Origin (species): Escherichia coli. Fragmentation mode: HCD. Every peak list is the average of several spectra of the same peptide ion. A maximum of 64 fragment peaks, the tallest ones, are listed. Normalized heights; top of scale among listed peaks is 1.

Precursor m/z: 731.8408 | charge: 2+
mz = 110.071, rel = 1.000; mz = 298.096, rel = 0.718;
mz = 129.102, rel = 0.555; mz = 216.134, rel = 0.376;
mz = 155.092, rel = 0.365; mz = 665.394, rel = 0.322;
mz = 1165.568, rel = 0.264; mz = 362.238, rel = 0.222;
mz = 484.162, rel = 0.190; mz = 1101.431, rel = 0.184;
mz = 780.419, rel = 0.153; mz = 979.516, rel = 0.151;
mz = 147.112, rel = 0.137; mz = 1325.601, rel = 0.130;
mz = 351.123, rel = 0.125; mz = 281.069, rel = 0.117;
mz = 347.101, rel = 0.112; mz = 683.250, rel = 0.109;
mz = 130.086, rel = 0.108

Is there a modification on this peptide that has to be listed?
Yep: carbamidomethylation on C2 and deamidation on N8.

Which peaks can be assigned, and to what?
147.112 y1 +K
362.238 y3 +SK
665.394 y6 +GFV
780.419 y7 +N[+0.9840]
979.516 y10 +AGA
1165.568 y12 +AD
1325.601 y13 +C[+57.0215]
298.096 b2 +HC[+57.0215]
484.162 b4 +AD
683.250 b7 +AGA
1101.431 b11
129.102 y1-H2O
130.086 y1-NH3
351.123 b3-H2O
216.134 int. SK
347.101 int. C[+57.0215]AD
110.071 immonium H

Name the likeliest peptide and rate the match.
HC[+57.0215]ADAGAN[+0.9840]GFVSKK, confident

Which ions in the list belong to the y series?
y1, y3, y6, y7, y10, y12 and y13.

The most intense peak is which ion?
The ion observed at m/z 110.071 is immonium H. It represents the immonium ion of histidine.

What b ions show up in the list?
b2, b4, b7 and b11.

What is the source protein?
DNA-binding transcriptional activator EvgA (evgA, P0ACZ4), residues 90 to 103.